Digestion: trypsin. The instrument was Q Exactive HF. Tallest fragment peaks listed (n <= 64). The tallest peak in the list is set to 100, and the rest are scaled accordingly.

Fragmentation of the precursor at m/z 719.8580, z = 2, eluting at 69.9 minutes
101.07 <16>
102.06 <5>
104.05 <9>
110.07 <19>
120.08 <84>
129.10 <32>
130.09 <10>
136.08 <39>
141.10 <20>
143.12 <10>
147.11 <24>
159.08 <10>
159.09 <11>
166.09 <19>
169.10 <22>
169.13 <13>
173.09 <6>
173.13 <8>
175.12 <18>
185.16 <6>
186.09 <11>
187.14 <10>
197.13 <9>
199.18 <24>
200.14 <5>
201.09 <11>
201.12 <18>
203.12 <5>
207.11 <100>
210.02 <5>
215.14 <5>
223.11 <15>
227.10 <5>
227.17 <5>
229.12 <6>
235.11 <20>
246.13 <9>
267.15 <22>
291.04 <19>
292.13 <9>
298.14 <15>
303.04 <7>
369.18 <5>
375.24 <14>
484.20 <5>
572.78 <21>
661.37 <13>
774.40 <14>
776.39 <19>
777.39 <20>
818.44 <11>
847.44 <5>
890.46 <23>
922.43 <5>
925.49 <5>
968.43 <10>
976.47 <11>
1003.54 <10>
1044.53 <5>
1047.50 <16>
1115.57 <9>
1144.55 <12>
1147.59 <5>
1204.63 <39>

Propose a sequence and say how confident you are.
1. FFPAEAN(deam)GGVGMLK: 0.99

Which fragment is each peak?
102.06 imm(E); 104.05 imm(M); 120.08 imm(F); 129.10 y1-H2O+; 130.09 y1-NH3+; 147.11 y1+; 267.15 a2+; 298.14 PAE internal; 369.18 PAEA internal; 572.78 y12++; 661.37 y7+; 776.39 y8+; 847.44 y9+; 976.47 y10+; 1047.50 y11+; 1144.55 y12+

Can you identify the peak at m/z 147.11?
m/z 147.11: y1+, the last residue (K), charge 1+.

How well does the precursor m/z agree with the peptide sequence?
Theoretical m/z 719.8554; mass error +3.6 ppm.